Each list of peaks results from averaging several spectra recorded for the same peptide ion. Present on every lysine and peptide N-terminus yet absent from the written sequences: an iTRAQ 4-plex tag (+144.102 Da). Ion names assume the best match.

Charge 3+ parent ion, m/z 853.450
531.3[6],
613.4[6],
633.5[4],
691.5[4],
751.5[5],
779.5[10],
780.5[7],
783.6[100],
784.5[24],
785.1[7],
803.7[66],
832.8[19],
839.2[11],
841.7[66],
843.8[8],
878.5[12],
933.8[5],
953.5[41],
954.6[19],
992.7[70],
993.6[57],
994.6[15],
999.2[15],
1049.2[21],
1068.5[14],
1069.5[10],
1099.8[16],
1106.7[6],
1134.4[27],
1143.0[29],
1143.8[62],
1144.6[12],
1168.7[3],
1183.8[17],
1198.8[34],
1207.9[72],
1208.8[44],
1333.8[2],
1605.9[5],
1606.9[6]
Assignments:
- 691.5: y4
- 953.5: y6
- 1068.5: y7
- 783.6: y11++
- 992.7: y15++
- 1049.2: y16++
- 1099.8: y17++
- 1143.0: y18++
- 779.5: b6
- 878.5: b7
- 1106.7: b9
- 1605.9: b13
- 803.7: b13++
- 999.2: b16++
- 1134.4: y18-H2O++
- 751.5: a6
- 1183.8: b18-H2O++ or y8
- 954.6: y6 13C
- 1069.5: y7 13C
- 1606.9: b13 13C
Match: ESTLGFVDLLRDDYVEKDR
Posterior probability: 0.99
Modifications: only the fixed ones; Theoretical neutral mass: 2557.3268 Da; Matched intensity: 51%; Cleavages seen: 12 of 18; From protein: Ribulose bisphosphate carboxylase large chain (rbcL, O03042)

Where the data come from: Species: Arabidopsis thaliana. Fragmentation by CID. Fragments were measured at unit resolution, so match them within 0.5 m/z.